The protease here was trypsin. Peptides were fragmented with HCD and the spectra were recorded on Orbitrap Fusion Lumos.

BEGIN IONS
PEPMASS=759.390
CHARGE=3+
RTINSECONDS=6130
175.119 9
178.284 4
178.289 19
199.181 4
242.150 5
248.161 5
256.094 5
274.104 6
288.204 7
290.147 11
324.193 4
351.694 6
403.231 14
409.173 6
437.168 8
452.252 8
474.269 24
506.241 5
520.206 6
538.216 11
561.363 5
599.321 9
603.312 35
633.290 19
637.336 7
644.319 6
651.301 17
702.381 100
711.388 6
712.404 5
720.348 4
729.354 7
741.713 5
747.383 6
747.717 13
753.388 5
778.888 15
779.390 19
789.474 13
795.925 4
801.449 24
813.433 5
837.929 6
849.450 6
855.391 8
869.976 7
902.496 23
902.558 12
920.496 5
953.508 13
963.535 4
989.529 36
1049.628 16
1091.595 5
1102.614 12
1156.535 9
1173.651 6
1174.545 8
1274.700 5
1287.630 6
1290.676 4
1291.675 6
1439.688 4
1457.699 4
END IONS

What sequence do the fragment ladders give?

A neutral mass of 2275.148 Da follows from the precursor at m/z 759.390 with charge 3+.

We read the y series from the C-terminus, starting from water plus a proton (19.018):
y1 175.119: +156.101 = R
y2 290.147: +115.028 = D
y3 403.231: +113.084 = L/I
y4 474.269: +71.038 = A
y5 603.312: +129.043 = E
y6 702.381: +99.069 = V
y7 801.449: +99.068 = V
y8 902.496: +101.047 = T
y9 989.529: +87.033 = S
y10 1102.614: +113.085 = L/I
y11 1173.651: +71.037 = A
y12 1274.700: +101.049 = T
Intact peptide (MH+) less the final y ion: 1001.46 = an unresolved gap

b series from the N-terminal end, starting value H+ (1.007):
b(n) 274.104: +273.097 = tentatively C(+57.02) + L/I, or S + W, order unknown
b(n) 437.168: +163.064 = Y
b(n) 538.216: +101.048 = T
b(n) 651.301: +113.085 = L/I
b(n) 855.391: +204.090 = tentatively F + G, order unknown
b(n) 1174.545: +319.154 = tentatively R + Y, order unknown
b(n) 1287.630: +113.085 = L/I

b 855.391 plus y 1274.700 differs from the neutral mass plus two protons by 147.07 = F

From these steps alone: <gap 273.097>YTL<gap 204.090>FTALSTVVEALDR. Read L as L or I.

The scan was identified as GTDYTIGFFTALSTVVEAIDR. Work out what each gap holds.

- GTD: calculated 273.096, observed 273.097
- GF: calculated 204.090, observed 204.090
The peptide's calculated mass is 2275.137 Da.

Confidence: 99%
Fragment matches:
- 175.119: y1
- 290.147: y2
- 403.231: y3
- 474.269: y4
- 603.312: y5
- 702.381: y6
- 351.694: y6 2+
- 801.449: y7
- 902.496: y8
- 989.529: y9
- 1102.614: y10
- 1173.651: y11
- 1274.700: y12
- 711.388: y13 2+
- 813.433: y15 2+
- 869.976: y16 2+
- 920.496: y17 2+
- 274.104: b3
- 437.168: b4
- 538.216: b5
- 651.301: b6
- 855.391: b8
- 1174.545: b11
- 1287.630: b12
- 256.094: b3-H2O
- 520.206: b5-H2O
- 633.290: b6-H2O
- 1156.535: b11-H2O
- 1457.699: b14-H2O
- 409.173: a4
- 753.388: parent-H2O 3+